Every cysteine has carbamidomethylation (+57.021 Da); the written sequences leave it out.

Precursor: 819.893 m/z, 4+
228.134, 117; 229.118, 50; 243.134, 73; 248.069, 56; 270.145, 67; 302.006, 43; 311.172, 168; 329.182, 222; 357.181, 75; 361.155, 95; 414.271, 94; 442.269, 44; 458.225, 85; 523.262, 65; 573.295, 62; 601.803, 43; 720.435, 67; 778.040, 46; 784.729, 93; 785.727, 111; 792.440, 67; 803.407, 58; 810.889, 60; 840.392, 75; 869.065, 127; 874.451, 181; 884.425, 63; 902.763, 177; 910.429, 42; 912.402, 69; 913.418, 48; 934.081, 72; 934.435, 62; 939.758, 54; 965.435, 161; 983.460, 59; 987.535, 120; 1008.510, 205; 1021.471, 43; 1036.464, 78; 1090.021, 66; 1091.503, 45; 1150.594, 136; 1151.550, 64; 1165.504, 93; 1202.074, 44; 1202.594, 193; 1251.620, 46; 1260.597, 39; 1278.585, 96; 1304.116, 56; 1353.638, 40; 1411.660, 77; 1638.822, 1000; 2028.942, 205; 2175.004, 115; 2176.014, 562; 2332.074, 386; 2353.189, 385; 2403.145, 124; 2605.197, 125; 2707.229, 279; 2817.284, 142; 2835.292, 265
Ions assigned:
ion	m/z
y8	792.440
y10 +SE	1008.510
y11++ +H	573.295
y12 +G	1202.594
y12++	601.803
y18++	884.425
y20 +TC	2028.942
y21 +F	2176.014
y23 +GV	2332.074
y23+++	778.040
y24 +A	2403.145
y24++	1202.074
y26 +SD	2605.197
y26+++	869.065
y27++ +T	1353.638
y27+++	902.763
y28 +E	2835.292
y29+++ +L	983.460
y30+++ +N	1021.471
b3 +ITN	329.182
b4 +L	442.269
y28-H2O	2817.284
b3-H2O	311.172
a4	414.271
int NL	228.134
int LE	243.134
int TNLE	458.225
Peptide: ITNLETSDAGVFTCHATNAAGHSETSGTISVK [90%]
Mods: only the fixed ones
Intensity explained: 47%
Bonds covered: 14 of 31
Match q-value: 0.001
Organism: Danio rerio
Neutral mass: 3275.543 Da
Order not shown by the fragments: I1-T2, S7-D8, G10-V11, T13-C14, H15-A20, S23-E24, T25-K32

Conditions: The sample was obtained from Danio rerio. Conditions of this sample: material: regenerating mandible tissue. The sample was digested using trypsin. For these measurements the instrument was Q Exactive HF. These are deconvoluted peaks, so an ion of higher charge, the precursor included, can appear at its 1+ m/z.